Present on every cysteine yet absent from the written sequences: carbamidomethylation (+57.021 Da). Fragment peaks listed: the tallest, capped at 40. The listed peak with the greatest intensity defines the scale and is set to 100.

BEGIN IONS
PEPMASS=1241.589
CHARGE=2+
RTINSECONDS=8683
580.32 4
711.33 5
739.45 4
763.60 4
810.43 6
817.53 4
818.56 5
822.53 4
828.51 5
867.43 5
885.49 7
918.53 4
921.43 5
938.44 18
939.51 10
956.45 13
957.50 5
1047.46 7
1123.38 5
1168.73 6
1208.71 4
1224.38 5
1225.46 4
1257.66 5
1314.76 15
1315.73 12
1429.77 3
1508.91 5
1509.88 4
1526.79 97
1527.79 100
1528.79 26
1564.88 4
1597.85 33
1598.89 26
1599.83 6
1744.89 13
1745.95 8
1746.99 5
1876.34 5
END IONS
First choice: FMVQTMFAPDGPIESQEQLWK
Posterior probability: 90%
Molecular formula: C113H168N26O33S2
Intensity explained: 77%
Bond coverage: 8 of 20
Annotation:
918.53 → y7
1047.46 → y8
1257.66 → y10
1314.76 → y11
1429.77 → y12
1526.79 → y13
1597.85 → y14
1744.89 → y15
885.49 → b7
956.45 → b8
1564.88 → b14
1508.91 → y13-H2O
867.43 → b7-H2O
938.44 → b8-H2O
1208.71 → b11-NH3
957.50 → b8 13C
1315.73 → y11 13C
1509.88 → y13-H2O 13C
1527.79 → y13 13C
1598.89 → y14 13C
1745.95 → y15 13C

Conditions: The biological source of the sample is Magallana gigas. Recorded for this sample: material: gill mitochondria; extract: phosphoprotein-enriched mitochondrial proteins. Enzyme used for proteolysis: trypsin. These are CID spectra. The fragment scans are low resolution (about ±0.5 m/z).